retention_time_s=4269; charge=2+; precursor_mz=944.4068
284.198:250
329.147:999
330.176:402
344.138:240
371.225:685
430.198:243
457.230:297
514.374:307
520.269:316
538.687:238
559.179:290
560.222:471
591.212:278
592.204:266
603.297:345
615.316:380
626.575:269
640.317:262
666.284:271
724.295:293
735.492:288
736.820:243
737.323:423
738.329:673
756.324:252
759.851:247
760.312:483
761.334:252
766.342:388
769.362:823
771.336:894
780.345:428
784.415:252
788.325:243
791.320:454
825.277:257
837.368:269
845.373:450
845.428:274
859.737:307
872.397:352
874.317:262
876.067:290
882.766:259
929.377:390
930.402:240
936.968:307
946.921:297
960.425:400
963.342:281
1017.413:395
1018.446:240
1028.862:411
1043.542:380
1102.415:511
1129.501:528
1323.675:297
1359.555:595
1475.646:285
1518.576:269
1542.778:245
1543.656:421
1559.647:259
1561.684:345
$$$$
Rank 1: AVISPDGEC(cam)SIDDLSFY
How sure: 99%
Lower-ranked matches: none in contention
PTMs: carbamidomethylation on C9
Elemental formula: C82H122N18O31S
Intensity explained: 22%
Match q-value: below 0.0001
Neutral mass: 1886.799 Da
Fragment assignments:
284.20,b3
329.15,y2
371.23,b4
640.32,b7
769.36,b8
872.40,y7
929.38,b9
1129.50,b11
1359.56,b13
1559.65,b15

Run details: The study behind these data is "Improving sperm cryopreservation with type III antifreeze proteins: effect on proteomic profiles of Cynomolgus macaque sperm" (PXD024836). Recorded for this sample: organism: Macaca fascicularis; material: sperm. Digestion protease: trypsin. The instrument in this experiment was timsTOF Pro.